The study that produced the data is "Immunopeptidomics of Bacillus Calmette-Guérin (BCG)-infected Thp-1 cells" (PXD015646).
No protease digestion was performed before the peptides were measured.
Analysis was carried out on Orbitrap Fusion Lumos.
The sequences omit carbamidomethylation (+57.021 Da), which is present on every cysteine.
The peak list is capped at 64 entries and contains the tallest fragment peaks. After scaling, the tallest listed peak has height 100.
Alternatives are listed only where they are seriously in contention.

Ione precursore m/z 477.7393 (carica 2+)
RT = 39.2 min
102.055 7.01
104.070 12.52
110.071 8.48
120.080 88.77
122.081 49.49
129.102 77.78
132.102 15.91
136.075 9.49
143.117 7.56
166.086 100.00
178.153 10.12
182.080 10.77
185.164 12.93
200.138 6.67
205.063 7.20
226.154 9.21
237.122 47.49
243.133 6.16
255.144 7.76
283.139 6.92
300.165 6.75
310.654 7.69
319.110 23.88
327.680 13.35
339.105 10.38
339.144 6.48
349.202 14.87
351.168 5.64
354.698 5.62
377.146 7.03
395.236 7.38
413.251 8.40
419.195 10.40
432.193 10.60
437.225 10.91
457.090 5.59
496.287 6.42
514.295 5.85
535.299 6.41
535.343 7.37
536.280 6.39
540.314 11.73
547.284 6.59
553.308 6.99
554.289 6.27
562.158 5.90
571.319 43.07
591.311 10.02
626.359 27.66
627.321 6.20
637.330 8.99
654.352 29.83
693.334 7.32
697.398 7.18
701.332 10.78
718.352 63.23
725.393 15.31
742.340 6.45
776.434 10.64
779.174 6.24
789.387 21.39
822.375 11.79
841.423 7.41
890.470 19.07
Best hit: NGKLTGM(ox)AF
Chance of being right: 99%
Modified residues: oxidation on M7; Elemental formula: C41H67N11O13S; Mass error: -0.0 ppm; Matched intensity: 50%; Cleavages seen: 6 of 8; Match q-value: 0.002; Source protein: Glyceraldehyde-3-phosphate dehydrogenase (GAPDH, P04406); Measured neutral mass: 953.464 Da; Residues the ladder does not order: N1-K3
Ion assignments: {"imm. F": 120.080, "y1": 166.086, "internal GM(ox)": 205.063, "y2": 237.122, "b3-NH3": 283.139, "b3": 300.165, "b7-NH3^2+": 351.168, "internal TGM(ox)A": 377.146, "b4-H2O": 395.236, "b4": 413.251, "internal LTGM(ox)": 419.195, "b5-H2O": 496.287, "b5": 514.295, "b6-H2O": 553.308, "b6-NH3": 554.289, "b6": 571.319, "y6-CH4SO": 591.311, "b7-CH4SO": 654.352, "b7-NH3": 701.332, "b7": 718.352, "b8-CH4SO": 725.393, "b8": 789.387}